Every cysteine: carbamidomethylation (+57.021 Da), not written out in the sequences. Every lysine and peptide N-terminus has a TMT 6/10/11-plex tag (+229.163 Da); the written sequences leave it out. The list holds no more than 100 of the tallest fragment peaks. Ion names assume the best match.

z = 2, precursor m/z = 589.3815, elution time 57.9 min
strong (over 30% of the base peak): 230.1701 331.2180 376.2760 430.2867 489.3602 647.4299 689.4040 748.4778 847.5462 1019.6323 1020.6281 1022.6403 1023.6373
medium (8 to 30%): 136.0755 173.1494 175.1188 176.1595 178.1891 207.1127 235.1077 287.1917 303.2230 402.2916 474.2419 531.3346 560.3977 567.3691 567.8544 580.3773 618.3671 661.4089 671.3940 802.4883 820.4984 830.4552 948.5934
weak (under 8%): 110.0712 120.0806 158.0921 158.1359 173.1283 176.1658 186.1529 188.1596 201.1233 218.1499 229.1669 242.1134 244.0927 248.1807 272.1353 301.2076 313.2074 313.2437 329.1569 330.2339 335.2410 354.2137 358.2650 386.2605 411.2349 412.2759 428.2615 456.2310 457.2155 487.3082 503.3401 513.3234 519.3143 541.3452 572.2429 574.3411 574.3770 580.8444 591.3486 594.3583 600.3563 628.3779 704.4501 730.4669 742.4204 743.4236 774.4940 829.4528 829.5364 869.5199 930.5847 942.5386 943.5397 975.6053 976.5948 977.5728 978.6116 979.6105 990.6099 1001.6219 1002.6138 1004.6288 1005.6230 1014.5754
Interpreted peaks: {"230.1701": "whole tag", "331.2180": "b1", "376.2760": "y1", "748.4778": "y5", "689.4040": "b5", "430.2867": "b2", "647.4299": "y4", "847.5462": "y6", "489.3602": "y2", "531.3346": "b3", "618.3671": "b4", "580.3773": "parent-H2O++", "802.4883": "b6", "560.3977": "y3", "303.2230": "a1", "402.2916": "a2", "661.4089": "a5", "671.3940": "b5-H2O", "600.3563": "b4-H2O", "412.2759": "b2-H2O", "503.3401": "a3", "774.4940": "a6", "513.3234": "b3-H2O", "358.2650": "y1-H2O", "730.4669": "y5-H2O", "201.1233": "internal VT", "829.5364": "y6-H2O", "173.1283": "internal VT-CO"}
Possible sequences:
1. TVTSALK - 99%
Mods: only the fixed ones | Calculated mass: 1176.7484 Da | Explained intensity: 54% | Backbone bonds with an ion: 6 of 6 | Protein match: EH domain-containing protein 2 (EHD2, Q9NZN4) | Organism: Homo sapiens | Neutral mass: 1176.748 Da | Residues the ladder does not order: none

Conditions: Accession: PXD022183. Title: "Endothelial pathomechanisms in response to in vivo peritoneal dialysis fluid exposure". Species sampled: Homo sapiens. Peptides were generated by digestion with trypsin. How were the spectra acquired? On Q Exactive, using HCD.